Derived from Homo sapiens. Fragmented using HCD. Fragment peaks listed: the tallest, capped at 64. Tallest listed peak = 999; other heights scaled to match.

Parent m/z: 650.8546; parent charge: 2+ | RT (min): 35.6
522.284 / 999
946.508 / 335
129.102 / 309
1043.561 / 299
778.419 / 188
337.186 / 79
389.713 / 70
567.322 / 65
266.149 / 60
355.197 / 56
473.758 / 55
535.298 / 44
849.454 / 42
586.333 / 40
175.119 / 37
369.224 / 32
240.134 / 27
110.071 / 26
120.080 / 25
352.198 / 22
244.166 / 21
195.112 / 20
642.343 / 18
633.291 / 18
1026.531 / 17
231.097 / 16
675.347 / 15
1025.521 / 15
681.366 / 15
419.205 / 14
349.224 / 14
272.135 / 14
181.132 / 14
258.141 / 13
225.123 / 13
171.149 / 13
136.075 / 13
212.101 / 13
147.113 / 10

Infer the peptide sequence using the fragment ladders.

The precursor appears at m/z 650.8546 with charge 2+; its neutral mass is 1299.695 Da.

y series from the C-terminal end, starting value H2O + H+ (19.018):
y1 175.119: +156.101 = R
y3 369.224: +194.105 = a mass that would fit P + P
y5 567.322: +198.098 = maybe P + T; order not shown
y6 681.366: +114.044 = N
y7 778.419: +97.053 = P
y8 849.454: +71.035 = A
y9 946.508: +97.054 = P
y10 1043.561: +97.053 = P
From the final y ion to the full peptide (MH+): 257.14 = maybe E + K, or R + T; order not shown

b ladder as read from the N-terminus, with a proton (1.007) as the base:
b2 258.141: +257.134 = maybe A + W, or E + K, or R + T; order not shown
b3 355.197: +97.056 = P

Sequence with mass gaps: <257.134>PPAPN<198.098><194.105>R.

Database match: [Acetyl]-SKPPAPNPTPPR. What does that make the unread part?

257.134 = [Acetyl]-SK (calculated 257.138)
198.098 = PT (calculated 198.100)
194.105 = PP (calculated 194.106)
Whole peptide: calculated 1299.694 Da, measured 1299.695.

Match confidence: 99%
Fragment annotation:
175.119,y1
195.112,int. PP
212.101,int. PN
240.134,b2-H2O
258.141,b2
266.149,int. PPA
337.186,b3-H2O
352.198,y3-NH3
355.197,b3
369.224,y3
389.713,y7²⁺
473.758,y9²⁺
522.284,y10²⁺
567.322,y5
586.333,y11²⁺
642.343,p-NH3²⁺
681.366,y6
778.419,y7
849.454,y8
946.508,y9
1026.531,y10-NH3
1043.561,y10